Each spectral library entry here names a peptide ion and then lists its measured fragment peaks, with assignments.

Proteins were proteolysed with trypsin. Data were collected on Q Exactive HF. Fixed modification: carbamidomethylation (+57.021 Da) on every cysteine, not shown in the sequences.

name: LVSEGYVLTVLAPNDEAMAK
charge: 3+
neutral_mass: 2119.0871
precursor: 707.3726
moz: [147.113,159.076,173.129,175.118,185.165,197.129,199.181,200.139,201.124,210.025,213.160,215.139,227.175,229.118,240.134,258.144,296.197,326.170,327.129,342.200,359.191,369.176,387.187,420.225,438.200,439.257,456.171,472.757,473.267,482.264,500.274,522.289,527.208,540.301,549.270,631.306,649.317,653.384,654.395,664.297,695.906,696.408,698.448,699.450,700.444,732.358,748.382,778.350,790.390,799.494,800.497,831.423,875.393,912.581,913.581,944.510,946.426,953.611,962.529,1025.665,1026.668,1043.565,1059.519,1155.710]
relInt: [0.144,0.068,0.120,0.087,0.522,0.114,0.120,0.094,0.187,0.069,0.281,0.155,0.082,0.278,0.436,0.124,0.088,0.076,0.087,0.084,0.073,0.084,0.349,0.077,0.330,0.121,0.069,0.089,0.070,0.151,0.172,0.086,0.102,0.105,0.086,0.108,0.096,0.087,0.101,0.093,0.080,0.121,0.297,0.348,0.087,0.126,0.115,0.113,0.079,0.381,0.542,0.138,1.000,0.439,0.814,0.269,0.387,0.091,0.102,0.123,0.436,0.078,0.271,0.389]
ion: ["y1+",null,null,null,"a2+",null,null,"y2-H2O+","y2-NH3+",null,"b2+",null,null,null,null,null,null,null,"PND internal",null,null,null,null,"y4+","y8++",null,"PNDE internal",null,null,null,null,null,"PNDEA internal",null,"y5+","b6-H2O+","b6+",null,null,"y6+",null,null,null,null,null,null,"b7+","y7+",null,null,null,null,"y8+",null,null,"b9-H2O+","y9+",null,"b9+",null,null,"b10-H2O+","y10+",null]
Confidence in the match: 0.99

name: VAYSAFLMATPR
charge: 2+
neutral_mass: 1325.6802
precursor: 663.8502
moz: [101.071,102.055,104.054,110.072,115.087,120.081,129.102,130.065,130.086,136.076,136.087,141.103,143.081,143.118,147.113,157.134,159.077,159.092,169.134,171.113,171.148,173.128,175.119,183.149,185.129,185.165,186.123,187.108,197.129,199.181,201.123,207.113,211.145,213.160,215.139,226.119,233.092,233.167,235.108,240.133,243.134,249.098,255.145,261.158,267.109,272.171,302.525,304.130,311.172,338.144,373.220,375.163,444.256,575.297,688.378,763.441,835.448,876.528,900.483,906.483,912.517,993.513,1060.664,1156.578]
relInt: [0.121,0.170,0.058,0.232,0.049,0.488,0.573,0.042,0.066,1.000,0.047,0.060,0.053,0.274,0.133,0.057,0.054,0.119,0.048,0.253,0.040,0.057,0.183,0.054,0.054,0.135,0.043,0.060,0.115,0.066,0.146,0.049,0.041,0.059,0.111,0.038,0.044,0.042,0.043,0.042,0.047,0.057,0.059,0.042,0.055,0.134,0.081,0.117,0.053,0.044,0.113,0.039,0.138,0.306,0.250,0.052,0.406,0.051,0.039,0.184,0.042,0.256,0.040,0.166]
ion: [null,null,"M immonium",null,null,"F immonium",null,null,null,"Y immonium",null,null,null,"a2+",null,null,"SA internal",null,null,"b2+",null,null,"y1+",null,null,null,null,null,null,null,null,"AY-CO internal",null,null,null,null,null,"FL-CO internal","AY internal",null,null,null,"y2-NH3+","FL internal",null,"y2+",null,"MAT internal",null,null,"y3+",null,"y4+","y5+","y6+",null,"y7+",null,null,"y8+",null,"y9+",null,"y10+"]
Confidence in the match: 0.99